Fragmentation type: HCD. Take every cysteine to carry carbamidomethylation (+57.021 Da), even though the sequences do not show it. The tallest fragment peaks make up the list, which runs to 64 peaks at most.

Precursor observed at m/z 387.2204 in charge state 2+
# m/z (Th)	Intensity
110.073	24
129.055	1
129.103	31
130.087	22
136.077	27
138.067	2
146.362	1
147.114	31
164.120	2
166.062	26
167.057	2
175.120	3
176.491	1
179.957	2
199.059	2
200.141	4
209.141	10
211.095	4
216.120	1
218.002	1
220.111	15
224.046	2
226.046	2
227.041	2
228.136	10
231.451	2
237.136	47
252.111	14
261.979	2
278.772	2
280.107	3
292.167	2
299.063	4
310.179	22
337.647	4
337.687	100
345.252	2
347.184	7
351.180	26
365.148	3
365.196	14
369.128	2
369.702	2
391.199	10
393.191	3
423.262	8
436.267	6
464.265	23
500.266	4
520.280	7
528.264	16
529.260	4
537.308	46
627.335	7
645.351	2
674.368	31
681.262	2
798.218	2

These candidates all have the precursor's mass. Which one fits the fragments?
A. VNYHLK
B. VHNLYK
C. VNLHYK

VHNLYK (B). The matched b and y ions number 4 for A, 10 for B and 6 for C.

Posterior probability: 0.98
Fragment matches:
147.114	y1
310.179	y2
423.262	y3
537.308	y4
674.368	y5
337.687	y5++
237.136	b2
351.180	b3
464.265	b4
627.335	b5
129.103	y1-H2O
130.087	y1-NH3
292.167	y2-H2O
520.280	y4-NH3
209.141	a2
436.267	a4
200.141	int NL-CO
228.136	int NL
252.111	int HN
365.196	int HNL
391.199	int NLY
528.264	int HNLY
110.073	H immonium
136.077	Y immonium